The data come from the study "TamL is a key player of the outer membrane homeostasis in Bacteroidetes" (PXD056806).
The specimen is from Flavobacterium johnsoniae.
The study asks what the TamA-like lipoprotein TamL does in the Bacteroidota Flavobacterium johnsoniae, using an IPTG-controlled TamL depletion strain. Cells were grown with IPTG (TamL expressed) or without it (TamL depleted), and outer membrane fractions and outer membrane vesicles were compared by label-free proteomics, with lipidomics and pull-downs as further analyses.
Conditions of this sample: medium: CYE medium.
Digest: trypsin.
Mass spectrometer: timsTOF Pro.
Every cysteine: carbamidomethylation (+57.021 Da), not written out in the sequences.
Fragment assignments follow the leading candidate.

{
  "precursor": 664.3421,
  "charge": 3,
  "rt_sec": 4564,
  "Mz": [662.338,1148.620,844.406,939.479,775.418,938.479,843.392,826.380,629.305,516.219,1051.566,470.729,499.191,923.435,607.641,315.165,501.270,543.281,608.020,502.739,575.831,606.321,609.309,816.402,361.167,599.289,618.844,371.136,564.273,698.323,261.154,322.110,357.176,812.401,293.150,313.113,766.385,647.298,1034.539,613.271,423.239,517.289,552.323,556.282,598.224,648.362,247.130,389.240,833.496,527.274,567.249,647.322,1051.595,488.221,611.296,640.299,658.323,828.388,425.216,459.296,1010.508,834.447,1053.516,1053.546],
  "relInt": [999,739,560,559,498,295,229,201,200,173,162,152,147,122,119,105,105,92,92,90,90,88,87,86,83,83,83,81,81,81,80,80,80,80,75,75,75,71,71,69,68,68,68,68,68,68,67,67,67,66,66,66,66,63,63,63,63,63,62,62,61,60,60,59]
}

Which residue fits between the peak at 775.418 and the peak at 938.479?
They sit 163.061 apart, and that matches tyrosine (Y) (residue mass 163.063).

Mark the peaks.
389.240: y3
662.338: y6
775.418: y7
938.479: y8
1051.566: y9
1148.620: y10
516.219: b4
629.305: b5
843.392: b7
1053.546: b9
1034.539: y9-NH3
371.136: b3-NH3
499.191: b4-NH3
611.296: b5-H2O
826.380: b7-NH3
923.435: b8-NH3
357.176: QID internal

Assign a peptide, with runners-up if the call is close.
WNSQIDVPLYIGSEEIK
Certainty: very strong

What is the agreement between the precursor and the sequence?
By calculation the m/z is 664.3422, which means an error of -0.1 ppm.

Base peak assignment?
At m/z 662.338 the ion is y6, which denotes the last 6 residues (GSEEIK), charge 1+.